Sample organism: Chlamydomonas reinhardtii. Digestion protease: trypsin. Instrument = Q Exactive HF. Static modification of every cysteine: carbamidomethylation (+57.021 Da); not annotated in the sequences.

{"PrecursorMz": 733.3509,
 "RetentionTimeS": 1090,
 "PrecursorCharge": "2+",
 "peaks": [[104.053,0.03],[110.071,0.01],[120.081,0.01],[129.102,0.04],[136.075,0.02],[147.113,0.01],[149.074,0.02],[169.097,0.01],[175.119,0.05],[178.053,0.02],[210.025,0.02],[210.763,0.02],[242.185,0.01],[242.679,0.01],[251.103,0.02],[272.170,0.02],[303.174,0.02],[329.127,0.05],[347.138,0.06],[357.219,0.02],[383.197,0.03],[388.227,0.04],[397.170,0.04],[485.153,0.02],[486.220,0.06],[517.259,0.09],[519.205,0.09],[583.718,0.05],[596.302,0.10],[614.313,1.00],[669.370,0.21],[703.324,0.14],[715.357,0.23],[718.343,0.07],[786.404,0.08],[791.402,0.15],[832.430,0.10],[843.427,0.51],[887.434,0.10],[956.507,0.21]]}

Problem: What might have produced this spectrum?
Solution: MQSYLGATPPSDAK, confident, 99%

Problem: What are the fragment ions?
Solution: 104.053 (imm M), 129.102 (y1-H2O), 136.075 (imm Y), 147.113 (y1), 251.103 (internal SY), 329.127 (b3-H2O), 347.138 (b3), 397.170 (internal PPSD), 517.259 (y5), 596.302 (y6-H2O), 614.313 (y6), 715.357 (y7), 786.404 (y8), 843.427 (y9), 956.507 (y10)

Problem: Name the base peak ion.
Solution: m/z 614.313 is labelled y6, which refers to the last 6 residues (PPSDAK), charge 1+.

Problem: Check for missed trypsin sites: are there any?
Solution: There are none.

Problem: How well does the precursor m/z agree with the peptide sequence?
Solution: Calculation gives m/z 733.3532, hence an error of -3.2 ppm.

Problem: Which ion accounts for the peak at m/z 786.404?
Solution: m/z 786.404 represents y8, namely the last 8 residues (ATPPSDAK), charge 1+.